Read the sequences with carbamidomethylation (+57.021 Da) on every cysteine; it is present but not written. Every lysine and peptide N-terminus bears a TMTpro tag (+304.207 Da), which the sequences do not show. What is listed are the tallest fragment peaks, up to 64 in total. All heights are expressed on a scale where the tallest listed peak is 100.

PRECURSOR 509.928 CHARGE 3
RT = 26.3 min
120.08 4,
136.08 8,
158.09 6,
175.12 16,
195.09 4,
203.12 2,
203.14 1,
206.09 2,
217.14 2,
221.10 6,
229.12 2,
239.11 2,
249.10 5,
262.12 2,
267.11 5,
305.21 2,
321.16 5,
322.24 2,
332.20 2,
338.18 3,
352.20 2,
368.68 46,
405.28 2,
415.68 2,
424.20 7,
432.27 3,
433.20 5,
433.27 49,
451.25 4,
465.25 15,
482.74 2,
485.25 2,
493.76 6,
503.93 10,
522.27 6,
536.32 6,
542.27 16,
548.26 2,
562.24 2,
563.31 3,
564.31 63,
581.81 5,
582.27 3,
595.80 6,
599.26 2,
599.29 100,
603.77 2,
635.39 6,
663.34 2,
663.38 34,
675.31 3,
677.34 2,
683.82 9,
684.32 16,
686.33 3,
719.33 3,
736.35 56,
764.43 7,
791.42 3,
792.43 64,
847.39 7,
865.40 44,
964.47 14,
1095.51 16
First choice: QMVEHGGFYR [0.99]
Monoisotopic mass: 1526.7625 Da
Bonds covered: 9 of 9
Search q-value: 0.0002
Source protein: Cytoplasmic dynein 1 heavy chain 1 (Dync1h1, Q9JHU4)
Species: Mus musculus
Measured neutral mass: 1526.762 Da
Order not shown by the fragments: none
Labelled peaks: 120.08 imm F | 136.08 imm Y | 158.09 y1-NH3 | 175.12 y1 | 195.09 int. HG | 229.12 int. VE | 239.11 int. EH-CO | 249.10 int. EH-H2O | 262.12 int. GGF | 267.11 int. EH | 305.21 cleaved tag | 321.16 y2-NH3 | 338.18 y2 | 368.68 y6++ | 405.28 a1 | 424.20 y7-H2O++ | 433.20 y7++ | 433.27 b1 | 465.25 b5++ | 482.74 y8++ | 485.25 y3 | 493.76 b6++ | 503.93 p-H2O+++ | 522.27 b7++ | 536.32 a2 | 542.27 y4 | 548.26 y9++ | 564.31 b2 | 582.27 y5-NH3 | 595.80 b8++ | 599.29 y5 | 635.39 a3 | 663.38 b3 | 677.34 b9++ | 719.33 y6-NH3 | 736.35 y6 | 764.43 a4 | 792.43 b4 | 847.39 y7-H2O | 865.40 y7 | 964.47 y8 | 1095.51 y9

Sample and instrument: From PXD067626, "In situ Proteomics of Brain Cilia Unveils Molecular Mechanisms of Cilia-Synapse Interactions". Source organism: Mus musculus. Sample conditions: extract: streptavidin-enriched biotinylated proteins; fraction: fraction 6. The enzyme used for digestion was trypsin. Fragmentation was carried out by HCD.